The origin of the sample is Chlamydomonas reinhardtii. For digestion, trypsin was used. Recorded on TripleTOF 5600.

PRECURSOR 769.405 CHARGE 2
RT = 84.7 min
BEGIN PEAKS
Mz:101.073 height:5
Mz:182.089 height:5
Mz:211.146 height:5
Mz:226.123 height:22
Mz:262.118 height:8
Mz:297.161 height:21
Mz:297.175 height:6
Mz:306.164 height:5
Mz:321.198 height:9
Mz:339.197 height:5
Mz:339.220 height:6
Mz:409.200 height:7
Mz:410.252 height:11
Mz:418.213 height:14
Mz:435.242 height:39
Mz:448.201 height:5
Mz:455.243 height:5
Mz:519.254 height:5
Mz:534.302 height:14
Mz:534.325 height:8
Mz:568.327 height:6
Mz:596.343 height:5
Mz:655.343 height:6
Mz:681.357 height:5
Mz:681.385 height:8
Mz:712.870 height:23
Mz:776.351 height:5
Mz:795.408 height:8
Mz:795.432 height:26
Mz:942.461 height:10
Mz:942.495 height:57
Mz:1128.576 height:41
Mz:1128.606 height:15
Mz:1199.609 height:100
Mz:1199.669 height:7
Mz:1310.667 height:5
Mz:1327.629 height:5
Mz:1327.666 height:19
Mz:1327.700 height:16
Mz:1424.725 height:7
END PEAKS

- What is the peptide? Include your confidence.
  {"LPQAWFNFVPYR": "99%"}

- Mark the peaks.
  101.073 immonium Q, 211.146 b2, 226.123 PQ internal, 297.161 PQA internal, 321.198 b3-H2O, 339.197 b3, 418.213 y3-NH3, 435.242 y3, 448.201 WFN internal, 534.302 y4, 681.385 y5, 712.870 y11++, 795.408 y6, 942.495 y7, 1128.576 y8, 1199.609 y9, 1310.667 y10-NH3, 1327.666 y10, 1424.725 y11

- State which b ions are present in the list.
  b2 and b3.

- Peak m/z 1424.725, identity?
  For m/z 1424.725, the assignment is y11: the last 11 residues (PQAWFNFVPYR), charge 1+.